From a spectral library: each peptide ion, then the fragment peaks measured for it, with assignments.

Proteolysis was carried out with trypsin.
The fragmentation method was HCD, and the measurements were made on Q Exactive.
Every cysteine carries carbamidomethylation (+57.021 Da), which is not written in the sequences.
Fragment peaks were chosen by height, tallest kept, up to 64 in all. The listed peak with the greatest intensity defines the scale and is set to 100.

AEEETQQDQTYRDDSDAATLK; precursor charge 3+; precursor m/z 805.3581
102.0555 (I=18) imm(E)
129.1020 (I=9) y1-H2O
147.1129 (I=14) y1
155.0822 (I=13)
173.0924 (I=76) a2
201.0873 (I=100) b2
213.0870 (I=7) int ET-H2O
230.1131 (I=7) int TQ
231.0963 (I=8) int ET
232.1413 (I=9)
241.0820 (I=13) int EE-H2O
259.0927 (I=23) int EE
260.1979 (I=13) y2
312.1202 (I=4) b3-H2O
330.1301 (I=23) b3
341.1461 (I=4)
342.1301 (I=9) int EET-H2O
360.1414 (I=5) int EET
361.1842 (I=9)
361.2451 (I=12) y3
459.1722 (I=5) b4
474.2675 (I=4)
503.3196 (I=19) y5
546.2687 (I=6) y10 2+
557.2916 (I=4)
560.2220 (I=5) b5
627.7983 (I=8) y11 2+
678.3247 (I=13) y12 2+
696.8035 (I=4)
705.3137 (I=9)
707.3326 (I=9)
721.3143 (I=6)
733.8492 (I=5) y13-NH3 2+
742.3553 (I=18) y13 2+
749.3200 (I=4)
756.3195 (I=11)
756.8112 (I=9)
799.8684 (I=33) y14 2+
820.4052 (I=5) y8
855.3900 (I=15) y15-NH3 2+
863.9003 (I=43) y15 2+
865.3747 (I=6)
910.9025 (I=5)
918.9195 (I=5) y16-H2O 2+
919.4186 (I=26) y16-NH3 2+
927.9275 (I=36) y16 2+
935.4156 (I=7)
969.4420 (I=5) y17-H2O 2+
969.9442 (I=11) y17-NH3 2+
978.4534 (I=65) y17 2+
992.4175 (I=8)
1033.9673 (I=13) y18-H2O 2+
1042.9730 (I=37) y18 2+
1089.9841 (I=7)
1094.4902 (I=8)
1095.4690 (I=5)
1098.4910 (I=16) y19-H2O 2+
1107.4972 (I=34) y19 2+
1107.9944 (I=52) y19 2+ M+1
1108.9751 (I=7)
1163.5077 (I=5) y20-NH3 2+
1181.5016 (I=6)
1295.5426 (I=7)
1296.5428 (I=12)
Chance of being right: 0.99

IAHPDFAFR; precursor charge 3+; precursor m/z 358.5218
104.0531 (I=5)
110.0718 (I=62) imm(H)
120.0812 (I=40) imm(F)
129.1026 (I=40)
130.0655 (I=6)
130.0867 (I=23)
133.0434 (I=5)
136.0872 (I=12)
141.1026 (I=6)
143.1180 (I=7)
144.0810 (I=8)
147.1131 (I=34)
156.0768 (I=6)
157.1338 (I=9) a2
158.0937 (I=8) y1-NH3
159.0922 (I=7)
164.0818 (I=5)
166.0617 (I=18)
170.0598 (I=5)
173.1288 (I=28)
175.1194 (I=45) y1
181.1089 (I=28)
183.1130 (I=7)
185.1648 (I=9)
187.1439 (I=9)
192.0772 (I=30)
197.1286 (I=6)
199.1798 (I=6)
200.1392 (I=6)
201.1234 (I=17)
209.1036 (I=92)
213.0861 (I=9)
215.1392 (I=6)
217.1372 (I=24)
228.1341 (I=5)
245.1330 (I=9)
260.1972 (I=18)
268.1080 (I=6)
287.1180 (I=5)
288.2036 (I=5)
312.1788 (I=17)
322.1884 (I=27) b3
325.1926 (I=4)
341.0200 (I=5)
343.1445 (I=5)
376.1724 (I=5)
376.6883 (I=5) b7 2+
393.2234 (I=15) y3
402.2459 (I=6)
420.2302 (I=5)
421.1962 (I=7)
422.2119 (I=6)
425.2642 (I=12)
470.2015 (I=6)
474.3339 (I=9)
475.2423 (I=6)
488.3165 (I=8)
515.3325 (I=22)
534.2617 (I=5) b5
540.2943 (I=34) y4
602.3378 (I=9)
630.3298 (I=13)
655.3265 (I=10) y5
752.3742 (I=100) b7
Chance of being right: 0.99

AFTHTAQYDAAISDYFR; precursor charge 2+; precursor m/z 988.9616
110.0717 (I=64) imm(H)
120.0811 (I=7) imm(F)
164.0818 (I=5)
175.1190 (I=17) y1
191.1180 (I=9) a2
195.0878 (I=5)
211.1190 (I=14) int TH-CO
219.1127 (I=16) b2
221.1032 (I=7) int TH-H2O
239.1141 (I=46) int TH
320.1604 (I=5) b3
322.1532 (I=5) int THT-H2O
322.1883 (I=6) y2
340.1620 (I=11) int THT
393.1900 (I=5)
411.2113 (I=15)
429.2256 (I=26) a4
439.2093 (I=13) b4-H2O
457.2199 (I=42) b4
485.2516 (I=55) y3
513.2515 (I=6)
514.2420 (I=9)
530.2719 (I=17) a5
540.2567 (I=24) b5-H2O
558.2678 (I=55) b5
585.2807 (I=5)
600.2775 (I=7) y4
601.3000 (I=5)
611.2940 (I=27) b6-H2O
629.3044 (I=20) b6
646.3316 (I=7)
687.3096 (I=33) y5
739.3539 (I=8) b7-H2O
757.3630 (I=28) b7
800.3940 (I=18) y6
820.3804 (I=30) y14-H2O 2+
829.3841 (I=49) y14 2+
870.9047 (I=15) y15-H2O 2+
871.4171 (I=33)
872.4314 (I=7)
879.9078 (I=22) y15 2+
920.4276 (I=12) b8
942.4687 (I=60) y8
944.4623 (I=7)
953.4406 (I=6) y16 2+
958.4489 (I=6)
970.9526 (I=8)
971.4514 (I=14)
979.9583 (I=62) p-H2O 2+
980.4559 (I=81) p-NH3 2+
1035.4518 (I=15) b9
1057.4968 (I=45) y9
1106.4995 (I=9) b10
1177.5240 (I=11) b11
1220.5591 (I=66) y10
1290.6110 (I=8) b12
1331.5958 (I=15) y11-NH3
1348.6215 (I=56) y11
1419.6555 (I=100) y12
1492.6547 (I=7)
1502.6918 (I=7) y13-H2O
1503.6870 (I=9) y13-NH3
1520.7056 (I=83) y13
1657.7589 (I=10) y14
Chance of being right: 0.99

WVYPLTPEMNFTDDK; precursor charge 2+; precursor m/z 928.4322
110.0717 (I=3)
120.0814 (I=5) imm(F)
121.8244 (I=4)
129.1029 (I=6) y1-H2O
130.0662 (I=7)
136.0758 (I=23) imm(Y)
147.1133 (I=4) y1
156.3991 (I=2)
159.0916 (I=19) imm(W)
175.1194 (I=3)
183.1496 (I=18) int PL-CO
186.1281 (I=5)
211.1448 (I=21) int PL
213.1388 (I=6)
215.3631 (I=3)
233.1277 (I=9) int YP-CO
241.1337 (I=14)
258.1606 (I=96) a2
261.1245 (I=12) int YP
262.1426 (I=8) y2
268.1654 (I=4)
269.1307 (I=2)
286.1553 (I=100) b2
288.2029 (I=5)
292.1304 (I=11)
294.1826 (I=6) int PLT-H2O
312.1926 (I=22) int PLT
374.2084 (I=9) int YPL
404.1993 (I=8)
447.2612 (I=4)
449.2188 (I=11) b3
457.2444 (I=7)
475.2535 (I=14) int YPLT
478.2158 (I=7) y4
548.7357 (I=7) y9 2+
590.2552 (I=2) y10-H2O 2+
599.2599 (I=6) y10 2+
619.2574 (I=4) int PEMNF
625.2840 (I=5) y5
695.3232 (I=10) y12-H2O 2+
704.3300 (I=15) y12 2+
739.3275 (I=11) y6
776.8552 (I=5) y13-H2O 2+
779.4033 (I=3)
785.8582 (I=17) y13 2+
786.3605 (I=18) y13 2+ M+1
835.3348 (I=6)
870.3663 (I=8) y7
950.3564 (I=5)
1013.5013 (I=5)
1078.4633 (I=5) y9-H2O
1079.4412 (I=5) y9-NH3
1096.4628 (I=94) y9
1146.5215 (I=6)
1197.5134 (I=30) y10
1262.5463 (I=2)
1275.6384 (I=3)
1310.5876 (I=13) y11
1389.6418 (I=9) y12-H2O
1390.6195 (I=5) y12-NH3
1407.6487 (I=69) y12
1452.7260 (I=11)
1570.7211 (I=15) y13
1572.7001 (I=5)
Chance of being right: 0.99